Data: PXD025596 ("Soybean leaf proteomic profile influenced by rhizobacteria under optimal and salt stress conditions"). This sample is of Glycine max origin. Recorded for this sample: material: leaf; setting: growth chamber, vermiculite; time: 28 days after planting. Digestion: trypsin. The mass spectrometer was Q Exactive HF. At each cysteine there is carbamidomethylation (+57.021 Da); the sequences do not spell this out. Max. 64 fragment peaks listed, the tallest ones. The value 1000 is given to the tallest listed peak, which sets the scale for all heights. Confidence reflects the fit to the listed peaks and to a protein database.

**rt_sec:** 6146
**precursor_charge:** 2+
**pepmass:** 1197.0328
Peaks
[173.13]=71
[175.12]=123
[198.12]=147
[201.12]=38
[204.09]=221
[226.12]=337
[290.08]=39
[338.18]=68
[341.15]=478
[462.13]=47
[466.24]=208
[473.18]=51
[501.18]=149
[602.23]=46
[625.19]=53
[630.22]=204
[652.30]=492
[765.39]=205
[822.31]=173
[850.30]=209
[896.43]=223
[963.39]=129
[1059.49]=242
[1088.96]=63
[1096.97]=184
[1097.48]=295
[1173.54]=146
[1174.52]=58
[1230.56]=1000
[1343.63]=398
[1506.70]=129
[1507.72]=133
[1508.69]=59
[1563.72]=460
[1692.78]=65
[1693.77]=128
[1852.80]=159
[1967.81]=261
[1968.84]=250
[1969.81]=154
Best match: TVPQDCEGYIGNYMLGEQYR
Estimated confidence: very strong, 99%
Formula: C103H153N27O35S2
Calculated monoisotopic mass: 2392.0464 Da
Matched intensity: 78%
Bonds covered: 16 of 19
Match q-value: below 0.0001
Order not shown by the fragments: T1-V2, P3-Q4, G16-E17
Interpreted peaks:
y1: 175.12
y2: 338.18
y3: 466.24
y5: 652.30
y6: 765.39
y7: 896.43
y8: 1059.49
y9: 1173.54
y10: 1230.56
y11: 1343.63
y12: 1506.70
y13: 1563.72
y14: 1692.78
y15: 1852.80
y16: 1967.81
y18(2+): 1096.97
b2: 201.12
a2: 173.13
internal PQ-CO: 198.12
internal PQ: 226.12
internal CE: 290.08
internal PQD: 341.15
internal DCEG: 462.13
internal PQDC: 501.18
internal PQDCE: 630.22
y18(2+) iso1: 1097.48